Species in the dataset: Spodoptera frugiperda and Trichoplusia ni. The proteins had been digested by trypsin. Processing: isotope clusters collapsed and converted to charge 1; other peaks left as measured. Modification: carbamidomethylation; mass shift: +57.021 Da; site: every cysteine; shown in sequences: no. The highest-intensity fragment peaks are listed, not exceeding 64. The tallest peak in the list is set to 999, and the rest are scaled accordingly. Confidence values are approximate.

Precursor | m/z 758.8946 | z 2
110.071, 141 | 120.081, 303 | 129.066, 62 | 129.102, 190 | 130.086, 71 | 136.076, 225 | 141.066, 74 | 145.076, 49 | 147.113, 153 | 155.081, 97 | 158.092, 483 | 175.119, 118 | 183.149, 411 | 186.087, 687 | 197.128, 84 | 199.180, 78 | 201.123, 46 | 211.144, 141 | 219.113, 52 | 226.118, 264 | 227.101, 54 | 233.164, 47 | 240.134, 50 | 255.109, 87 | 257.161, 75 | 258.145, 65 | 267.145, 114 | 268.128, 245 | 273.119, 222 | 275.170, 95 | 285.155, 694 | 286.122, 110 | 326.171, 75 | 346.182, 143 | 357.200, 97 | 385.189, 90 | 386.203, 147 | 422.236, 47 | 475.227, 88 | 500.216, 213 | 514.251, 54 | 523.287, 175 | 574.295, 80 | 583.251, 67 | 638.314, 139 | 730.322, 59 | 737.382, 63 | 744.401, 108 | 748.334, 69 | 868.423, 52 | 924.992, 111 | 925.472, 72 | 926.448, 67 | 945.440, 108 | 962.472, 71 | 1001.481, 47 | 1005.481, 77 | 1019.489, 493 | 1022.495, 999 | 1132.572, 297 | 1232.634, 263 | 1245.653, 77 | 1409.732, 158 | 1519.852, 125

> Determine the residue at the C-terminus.
Lysine, symbol K.

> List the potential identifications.
1) NAVPIPGMVDTFQK (0.99)

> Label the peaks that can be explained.
m/z 1022.495: y9
m/z 285.155: b3
m/z 186.087: b2
m/z 158.092: a2
m/z 183.149: internal-PI-CO
m/z 120.081: immonium F
m/z 1232.634: y11
m/z 268.128: b3-NH3
m/z 500.216: internal-PGMVD
m/z 129.102: y1-H2O
m/z 523.287: y4
m/z 147.113: y1
m/z 211.144: internal-PI
m/z 638.314: y5
m/z 267.145: b3-H2O
m/z 286.122: internal-PGM
m/z 155.081: internal-PG
m/z 275.170: y2
m/z 385.189: internal-PGMV
m/z 197.128: internal-VP
m/z 257.161: a3
m/z 130.086: y1-NH3
m/z 258.145: y2-NH3
m/z 737.382: y6
m/z 868.423: y7
m/z 422.236: y3

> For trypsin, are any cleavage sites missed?
None.